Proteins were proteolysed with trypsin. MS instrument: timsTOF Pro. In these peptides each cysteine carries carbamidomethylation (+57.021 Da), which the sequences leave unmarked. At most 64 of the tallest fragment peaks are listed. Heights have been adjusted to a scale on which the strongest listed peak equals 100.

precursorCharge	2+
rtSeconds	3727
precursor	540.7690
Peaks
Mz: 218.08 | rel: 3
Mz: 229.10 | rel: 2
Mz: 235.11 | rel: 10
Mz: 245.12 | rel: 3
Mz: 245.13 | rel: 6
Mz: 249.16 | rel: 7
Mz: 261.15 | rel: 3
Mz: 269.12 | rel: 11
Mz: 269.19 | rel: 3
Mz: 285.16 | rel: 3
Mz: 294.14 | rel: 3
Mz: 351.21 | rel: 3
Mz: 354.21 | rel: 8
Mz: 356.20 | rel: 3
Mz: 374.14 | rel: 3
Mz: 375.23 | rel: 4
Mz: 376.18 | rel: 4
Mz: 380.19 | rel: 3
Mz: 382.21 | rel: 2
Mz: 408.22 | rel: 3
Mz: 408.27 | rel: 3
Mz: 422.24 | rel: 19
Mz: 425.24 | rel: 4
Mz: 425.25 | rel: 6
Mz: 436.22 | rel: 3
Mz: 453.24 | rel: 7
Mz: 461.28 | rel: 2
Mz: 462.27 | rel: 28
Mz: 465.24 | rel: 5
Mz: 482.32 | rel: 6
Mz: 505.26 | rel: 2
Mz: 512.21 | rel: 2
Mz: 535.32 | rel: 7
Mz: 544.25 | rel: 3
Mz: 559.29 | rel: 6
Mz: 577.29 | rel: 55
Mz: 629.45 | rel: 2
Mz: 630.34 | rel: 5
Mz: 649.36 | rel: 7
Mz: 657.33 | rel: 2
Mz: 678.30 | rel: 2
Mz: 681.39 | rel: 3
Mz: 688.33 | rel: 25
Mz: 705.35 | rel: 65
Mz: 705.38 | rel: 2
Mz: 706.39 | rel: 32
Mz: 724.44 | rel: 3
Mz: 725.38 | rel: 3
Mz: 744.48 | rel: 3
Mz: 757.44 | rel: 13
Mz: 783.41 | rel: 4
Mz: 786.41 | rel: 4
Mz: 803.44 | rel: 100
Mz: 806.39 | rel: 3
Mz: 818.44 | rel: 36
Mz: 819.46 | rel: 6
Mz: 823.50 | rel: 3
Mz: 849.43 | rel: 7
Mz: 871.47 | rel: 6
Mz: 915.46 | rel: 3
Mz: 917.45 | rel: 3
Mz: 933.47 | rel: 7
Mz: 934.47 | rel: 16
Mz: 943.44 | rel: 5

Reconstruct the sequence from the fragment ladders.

The precursor has m/z 540.7690 and charge 2+, which gives a neutral mass of 1079.523 Da.

The y-ion series, read from the C-terminus, with a start of 19.018 (water plus a proton):
y ion 375.23: +356.21 = a gap, not read here
y ion 462.27: +87.04 = S
y ion 577.29: +115.02 = D
y ion 705.35: +128.06 = Q
y ion 818.44: +113.09 = L/I
y ion 933.47: +115.03 = D
Step from the last y ion to MH+: 147.06 = F

Putting the steps together: FDLQDS[gap 356.21]. This is not a full sequence. L is written for L/I.

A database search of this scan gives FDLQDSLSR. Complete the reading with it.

Gap 356.21 -> LSR (356.217)
Peptide mass: 1079.525 Da (calculated).

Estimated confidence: 0.99
Matched peaks:
705.35,y6
577.29,y5
818.44,y7
462.27,y4
688.33,y6-NH3
235.11,a2
933.47,y8
559.29,y5-H2O
375.23,y3
376.18,b3
915.46,y8-H2O